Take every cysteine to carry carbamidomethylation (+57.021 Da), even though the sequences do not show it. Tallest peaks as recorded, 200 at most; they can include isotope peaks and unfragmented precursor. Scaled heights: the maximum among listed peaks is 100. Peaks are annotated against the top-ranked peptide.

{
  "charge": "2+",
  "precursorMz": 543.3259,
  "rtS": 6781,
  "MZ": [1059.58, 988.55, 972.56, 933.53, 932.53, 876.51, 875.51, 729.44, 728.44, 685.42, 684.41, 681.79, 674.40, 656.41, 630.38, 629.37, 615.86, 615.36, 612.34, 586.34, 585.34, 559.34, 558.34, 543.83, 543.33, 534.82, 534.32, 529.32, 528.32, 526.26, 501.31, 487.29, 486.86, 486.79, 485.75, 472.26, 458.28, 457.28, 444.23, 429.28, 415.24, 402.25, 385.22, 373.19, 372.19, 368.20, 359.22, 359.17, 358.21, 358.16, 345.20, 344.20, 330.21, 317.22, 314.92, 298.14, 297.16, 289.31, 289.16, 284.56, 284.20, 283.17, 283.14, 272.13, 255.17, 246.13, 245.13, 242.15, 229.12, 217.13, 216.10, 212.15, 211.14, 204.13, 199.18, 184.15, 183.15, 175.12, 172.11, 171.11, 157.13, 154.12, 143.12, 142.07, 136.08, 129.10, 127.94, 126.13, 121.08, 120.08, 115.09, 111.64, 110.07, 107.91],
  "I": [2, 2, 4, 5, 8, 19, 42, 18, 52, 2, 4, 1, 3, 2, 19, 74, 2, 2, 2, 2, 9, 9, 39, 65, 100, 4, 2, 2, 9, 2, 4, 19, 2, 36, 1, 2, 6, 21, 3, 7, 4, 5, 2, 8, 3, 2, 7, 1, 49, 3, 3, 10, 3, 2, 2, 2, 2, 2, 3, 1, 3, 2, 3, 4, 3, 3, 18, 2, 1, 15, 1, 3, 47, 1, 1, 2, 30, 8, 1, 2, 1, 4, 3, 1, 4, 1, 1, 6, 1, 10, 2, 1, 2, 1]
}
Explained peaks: 175.12 -> y1, 402.25 -> y3, 728.44 -> y6, 875.51 -> y7, 972.56 -> y8, 486.79 -> y8 2+, 211.14 -> b2, 358.21 -> b3, 684.41 -> b6, 385.22 -> y3-NH3, 183.15 -> a2, 330.21 -> a3, 656.41 -> a6, 534.32 -> prec-H2O 2+, 543.33 -> prec 2+, 217.13 -> internal PF-CO, 245.13 -> internal PF, 120.08 -> imm(F), 121.08 -> imm(F) isotope, 184.15 -> a2 isotope, 212.15 -> b2 isotope, 246.13 -> internal PF isotope, 359.22 -> b3 isotope, 487.29 -> y8 2+ isotope, 543.83 -> prec 2+ isotope, 685.42 -> b6 isotope, 729.44 -> y6 isotope, 876.51 -> y7 isotope
Plausible peptides:
1. LPFTPKNIR - fairly high
2. LPFTPKINR - very low
PTMs: none; Elemental formula: C51H84N14O12; Calculated mass: 1084.6393 Da; Share of listed intensity explained: 62%; Source protein: Signal-induced proliferation-associated 1-like protein 3 (SIPA1L3, O60292); Residues: 733-741; Species: Homo sapiens; Observed mass: 1084.637 Da; Cleavage: one end was not made by the enzyme; Residues whose order the peaks leave open: T4-K6, N7-I8

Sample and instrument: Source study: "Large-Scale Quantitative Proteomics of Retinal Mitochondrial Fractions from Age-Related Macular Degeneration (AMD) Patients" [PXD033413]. Material from Homo sapiens was analysed. Experimental condition: material: retinal pigment epithelium, organelle-enriched fraction; clinical group: early AMD (Minnesota Grading System stage 2). Protein cleavage by trypsin. Instrument = Orbitrap Fusion Lumos.